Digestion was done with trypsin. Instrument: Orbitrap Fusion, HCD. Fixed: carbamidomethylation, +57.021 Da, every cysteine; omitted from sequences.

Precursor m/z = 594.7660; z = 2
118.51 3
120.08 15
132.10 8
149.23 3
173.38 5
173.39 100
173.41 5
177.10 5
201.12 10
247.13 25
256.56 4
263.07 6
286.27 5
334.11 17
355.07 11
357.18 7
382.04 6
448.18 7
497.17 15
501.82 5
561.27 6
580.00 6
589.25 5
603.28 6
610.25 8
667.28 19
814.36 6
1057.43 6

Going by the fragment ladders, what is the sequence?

From precursor m/z 594.7660 and charge 2+, the neutral mass comes to 1187.517 Da.

Stepping through the b ions from the N-terminus, beginning from a proton (1.007):
b2 263.07: +262.06 = tentatively D + M(+15.99), or M + M, order unknown
b3 334.11: +71.04 = A
b4 497.17: +163.06 = Y
b5 610.25: +113.08 = L/I
b6 667.28: +57.03 = G
b7 814.36: +147.08 = F
b9 1057.43: +243.07 = tentatively D + Q, or E + N, order unknown
Subtracting water and the last b ion from MH+: 113.08 = L/I

These singly charged ions give only part of the sequence: [262.06 Da]AYLGF[243.07 Da]L. Leu and Ile weigh the same, so both are written L.

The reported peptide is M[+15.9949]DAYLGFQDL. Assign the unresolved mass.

Gap 262.06 -> M[+15.9949]D (262.062)
Gap 243.07 -> QD (243.086)
Whole peptide: calculated 1187.517 Da, measured 1187.517.

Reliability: 99%
Explained peaks:
120.08 immonium F
132.10 y1
247.13 y2
263.07 b2
334.11 b3
357.18 y3-H2O
448.18 int. GFQD
497.17 b4
561.27 y5-H2O
603.28 b6-CH4SO
610.25 b5
667.28 b6
814.36 b7
1057.43 b9